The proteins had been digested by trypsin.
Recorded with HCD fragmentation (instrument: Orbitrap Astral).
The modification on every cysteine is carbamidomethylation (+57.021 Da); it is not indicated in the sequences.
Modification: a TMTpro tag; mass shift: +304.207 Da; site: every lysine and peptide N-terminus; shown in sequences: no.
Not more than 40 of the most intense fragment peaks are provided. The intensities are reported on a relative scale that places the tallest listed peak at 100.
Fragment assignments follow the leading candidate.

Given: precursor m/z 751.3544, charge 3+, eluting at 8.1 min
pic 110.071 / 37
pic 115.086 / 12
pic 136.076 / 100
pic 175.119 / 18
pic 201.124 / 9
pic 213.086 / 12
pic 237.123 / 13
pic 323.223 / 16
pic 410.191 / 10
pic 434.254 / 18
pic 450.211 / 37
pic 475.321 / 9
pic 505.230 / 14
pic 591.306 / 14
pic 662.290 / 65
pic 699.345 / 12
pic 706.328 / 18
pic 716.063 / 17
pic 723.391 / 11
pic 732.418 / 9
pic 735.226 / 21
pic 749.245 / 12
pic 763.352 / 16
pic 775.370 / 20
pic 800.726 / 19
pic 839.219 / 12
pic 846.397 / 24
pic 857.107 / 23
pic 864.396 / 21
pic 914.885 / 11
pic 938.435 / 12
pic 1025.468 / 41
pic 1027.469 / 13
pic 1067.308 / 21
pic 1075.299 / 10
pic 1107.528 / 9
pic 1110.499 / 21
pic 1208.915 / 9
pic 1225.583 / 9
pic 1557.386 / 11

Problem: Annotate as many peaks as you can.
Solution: 136.076: imm(Y), 175.119: y1, 201.124: int(TV), 213.086: int(PD), 450.211: y4, 591.306: b3, 662.290: y6, 706.328: b4, 763.352: b5, 775.370: y7, 846.397: b6-H2O, 864.396: b6, 938.435: y8, 1025.468: y9, 1027.469: b7, 1110.499: b8-H2O, 1225.583: y11

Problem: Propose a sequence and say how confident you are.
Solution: DNGDGTYTVSYLPDMSGR
Match confidence: very strong, 99%

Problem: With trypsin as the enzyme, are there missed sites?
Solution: None present.

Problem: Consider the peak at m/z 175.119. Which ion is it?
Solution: Peak at m/z 175.119, assigned y1: the last residue (R), charge 1+.

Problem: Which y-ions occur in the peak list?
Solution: y1, y4, y6, y7, y8, y9 and y11.

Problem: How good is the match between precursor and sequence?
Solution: The m/z should be 751.3535 in theory, so the error is +1.2 ppm.